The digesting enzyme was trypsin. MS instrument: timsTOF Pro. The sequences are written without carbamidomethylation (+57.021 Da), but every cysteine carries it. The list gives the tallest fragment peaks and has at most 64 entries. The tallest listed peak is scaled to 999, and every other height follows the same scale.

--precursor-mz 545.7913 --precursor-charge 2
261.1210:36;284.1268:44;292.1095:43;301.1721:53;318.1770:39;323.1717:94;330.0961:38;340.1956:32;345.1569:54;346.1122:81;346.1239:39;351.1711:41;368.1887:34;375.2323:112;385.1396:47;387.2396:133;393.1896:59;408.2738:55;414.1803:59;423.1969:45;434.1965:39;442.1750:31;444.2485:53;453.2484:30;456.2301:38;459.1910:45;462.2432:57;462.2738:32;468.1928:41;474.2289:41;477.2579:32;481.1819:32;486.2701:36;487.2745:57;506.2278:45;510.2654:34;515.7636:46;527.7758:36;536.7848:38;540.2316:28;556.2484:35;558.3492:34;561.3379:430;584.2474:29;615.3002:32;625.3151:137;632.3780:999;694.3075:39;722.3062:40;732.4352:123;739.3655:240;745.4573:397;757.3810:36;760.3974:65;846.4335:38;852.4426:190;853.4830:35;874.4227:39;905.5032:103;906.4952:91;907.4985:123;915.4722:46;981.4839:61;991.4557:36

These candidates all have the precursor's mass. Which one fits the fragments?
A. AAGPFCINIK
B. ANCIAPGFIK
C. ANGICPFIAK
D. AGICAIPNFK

B
Match counts for b and y ions: 1 for A, 7 for B, 3 for C and 1 for D.

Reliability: high, 99%
Annotation: 345.1569 int. CIA, 346.1122 b3, 442.1750 b4-NH3, 453.2484 y8++, 510.2654 y9++, 536.7848 precursor-H2O++, 561.3379 y5, 632.3780 y6, 745.4573 y7, 905.5032 y8